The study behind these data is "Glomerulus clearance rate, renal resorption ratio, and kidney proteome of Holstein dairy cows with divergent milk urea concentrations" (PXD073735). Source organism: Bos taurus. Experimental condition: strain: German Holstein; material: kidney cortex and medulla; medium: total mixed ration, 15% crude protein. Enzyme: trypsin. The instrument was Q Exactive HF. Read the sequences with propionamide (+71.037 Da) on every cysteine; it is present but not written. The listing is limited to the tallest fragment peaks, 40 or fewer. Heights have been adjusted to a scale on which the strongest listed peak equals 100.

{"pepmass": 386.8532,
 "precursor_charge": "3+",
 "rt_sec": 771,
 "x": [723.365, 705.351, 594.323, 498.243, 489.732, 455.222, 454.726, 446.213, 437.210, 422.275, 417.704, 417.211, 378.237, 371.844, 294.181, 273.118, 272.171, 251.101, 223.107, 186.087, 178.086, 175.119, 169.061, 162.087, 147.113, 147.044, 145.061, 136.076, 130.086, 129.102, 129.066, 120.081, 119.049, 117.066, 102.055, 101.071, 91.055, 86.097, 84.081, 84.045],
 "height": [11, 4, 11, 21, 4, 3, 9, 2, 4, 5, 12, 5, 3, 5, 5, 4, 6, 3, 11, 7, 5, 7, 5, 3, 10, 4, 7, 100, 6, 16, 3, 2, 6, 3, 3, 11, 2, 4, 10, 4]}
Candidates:
1. YSGQEGDKFK: 99%
Formula: C51H75N13O18
Calculated monoisotopic mass: 1157.5353 Da
Precursor error: +2.1 ppm
Matched intensity: 83%
Cleavages seen: 7 of 9
Source protein: Protein S100-A2 (S100A2, P10462)
Location: 19-28
Taxon: Bos taurus
Precursor neutral mass: 1157.538 Da
Peaks accounted for:
* 136.076 = imm(Y)
* 498.243 = y(9)(2+)
* 129.102 = y(1)-18
* 417.704 = y(7)-17(2+)
* 594.323 = y(5)
* 223.107 = a(2)
* 723.365 = y(6)
* 101.071 = imm(Q)
* 84.081 = imm(K-17)
* 147.113 = y(1)
* 454.726 = y(8)(2+)
* 145.061 = SG internal
* 186.087 = GQ internal
* 130.086 = y(1)-17
* 417.211 = y(7)-18(2+)
* 294.181 = y(2)
* 422.275 = y(3)
* 84.045 = imm(E-18)
* 273.118 = SGQ internal
* 705.351 = y(6)-18
* 489.732 = y(9)-17(2+)
* 102.055 = imm(E)
* 117.066 = SG-28 internal
* 251.101 = b(2)
* 120.081 = imm(F)
* 446.213 = y(8)-17(2+)